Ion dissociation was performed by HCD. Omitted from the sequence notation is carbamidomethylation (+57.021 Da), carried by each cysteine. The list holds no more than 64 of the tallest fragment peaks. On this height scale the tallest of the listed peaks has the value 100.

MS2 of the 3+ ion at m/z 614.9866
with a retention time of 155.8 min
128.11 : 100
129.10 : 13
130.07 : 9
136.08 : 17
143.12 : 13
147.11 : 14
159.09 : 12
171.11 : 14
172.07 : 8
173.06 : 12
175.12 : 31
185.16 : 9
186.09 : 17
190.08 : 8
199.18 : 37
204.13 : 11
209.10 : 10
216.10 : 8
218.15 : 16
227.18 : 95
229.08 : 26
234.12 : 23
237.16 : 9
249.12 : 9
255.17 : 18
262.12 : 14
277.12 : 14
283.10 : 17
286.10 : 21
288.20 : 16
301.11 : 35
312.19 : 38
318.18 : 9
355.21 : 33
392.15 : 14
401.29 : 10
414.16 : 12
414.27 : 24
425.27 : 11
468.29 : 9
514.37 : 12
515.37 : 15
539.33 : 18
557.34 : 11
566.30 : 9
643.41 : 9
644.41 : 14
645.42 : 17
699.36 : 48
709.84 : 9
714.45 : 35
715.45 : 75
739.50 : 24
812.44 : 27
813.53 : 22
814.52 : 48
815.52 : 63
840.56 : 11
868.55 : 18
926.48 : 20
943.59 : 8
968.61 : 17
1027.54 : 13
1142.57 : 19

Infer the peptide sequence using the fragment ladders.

The precursor appears at m/z 614.9866 with charge 3+; its neutral mass is 1841.938 Da.

The y series is read from the C-terminus and starts from water plus a proton (19.018):
y1 147.11: +128.09 = K
y2 218.15: +71.04 = A
y3 355.21: +137.06 = H
y4 468.29: +113.08 = L/I
y5 539.33: +71.04 = A
y6 699.36: +160.03 = C(+57.02)
y7 812.44: +113.08 = L/I
y8 926.48: +114.04 = N
y9 1027.54: +101.06 = T
y10 1142.57: +115.03 = D
Whole peptide (MH+) minus the last y ion: 700.38 = a gap, not read here

b-ion ladder, read starting at the N-terminus, from a single proton (1.007):
b? 255.17: +254.16 = a gap, not read here
b? 312.19: +57.02 = G
b? 425.27: +113.08 = L/I

Between the cleavages of b 425.27 and y 1142.57, by the precursor mass: 276.11 = a gap, perhaps E + F

Together the steps give (254.16 Da)GL(276.11 Da)DTNLCALHAK, with each open stretch written as its mass. Leu and Ile weigh the same, so both are written L.

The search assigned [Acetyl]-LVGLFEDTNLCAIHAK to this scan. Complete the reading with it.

254.16: [Acetyl]-LV, 254.163 by calculation
276.11: FE, 276.111 by calculation
Peptide mass: 1841.935 Da (calculated).

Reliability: very strong
Assigned peaks: 128.11: a1, 129.10: y1-H2O, 147.11: y1, 218.15: y2, 227.18: a2, 237.16: b2-H2O, 255.17: b2, 312.19: b3, 318.18: int. GLF, 355.21: y3, 392.15: int. FED, 425.27: b4, 468.29: y4, 539.33: y5, 699.36: y6, 709.84: y12++, 812.44: y7, 926.48: y8, 1027.54: y9, 1142.57: y10